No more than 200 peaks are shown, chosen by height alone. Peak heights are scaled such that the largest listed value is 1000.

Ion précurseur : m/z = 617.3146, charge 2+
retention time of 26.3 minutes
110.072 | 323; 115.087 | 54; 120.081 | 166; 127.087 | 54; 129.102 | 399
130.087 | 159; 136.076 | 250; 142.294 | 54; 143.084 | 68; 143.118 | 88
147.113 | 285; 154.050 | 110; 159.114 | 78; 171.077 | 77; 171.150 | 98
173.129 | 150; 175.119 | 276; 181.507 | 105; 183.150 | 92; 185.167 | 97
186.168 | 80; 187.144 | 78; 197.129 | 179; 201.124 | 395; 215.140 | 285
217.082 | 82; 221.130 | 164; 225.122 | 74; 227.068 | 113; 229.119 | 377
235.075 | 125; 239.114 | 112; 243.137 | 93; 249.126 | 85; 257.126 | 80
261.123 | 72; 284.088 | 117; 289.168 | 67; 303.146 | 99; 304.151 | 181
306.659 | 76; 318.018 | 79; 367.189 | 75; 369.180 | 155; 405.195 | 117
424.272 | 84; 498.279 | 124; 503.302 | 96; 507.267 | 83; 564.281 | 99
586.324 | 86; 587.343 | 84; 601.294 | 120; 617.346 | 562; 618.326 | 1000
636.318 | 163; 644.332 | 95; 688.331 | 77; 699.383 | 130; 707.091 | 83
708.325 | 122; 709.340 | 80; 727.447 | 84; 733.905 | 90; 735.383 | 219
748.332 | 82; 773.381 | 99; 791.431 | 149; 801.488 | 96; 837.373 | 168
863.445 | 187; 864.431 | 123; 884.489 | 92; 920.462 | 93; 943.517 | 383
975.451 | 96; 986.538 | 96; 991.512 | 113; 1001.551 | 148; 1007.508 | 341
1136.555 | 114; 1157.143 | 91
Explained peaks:
175.119: y1 +R
289.168: y2 +N
507.267: y4 +FA
636.318: y5 +E
735.383: y6 +V
863.445: y7 +Q
991.512: y8 +Q
243.137: b2 +EI
225.122: b2-H2O
215.140: a2
120.081: immonium F
Sequence: EIQQVEFANR
Conf.: 99%
Molecular formula: C53H84N16O18
Calculated mass: 1232.6149 Da
Precursor error: -0.2 ppm
Intensity explained: 14%
Precursor neutral mass: 1232.615 Da
Stretches of unproven order: E1-I2, F7-A8

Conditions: The sample is from Drosophila melanogaster. Recorded for this sample: strain: Schneider 2 (S2) cells; material: cultured cells; medium: Sf-900II serum-free medium. Enzymatic digestion was performed using trypsin.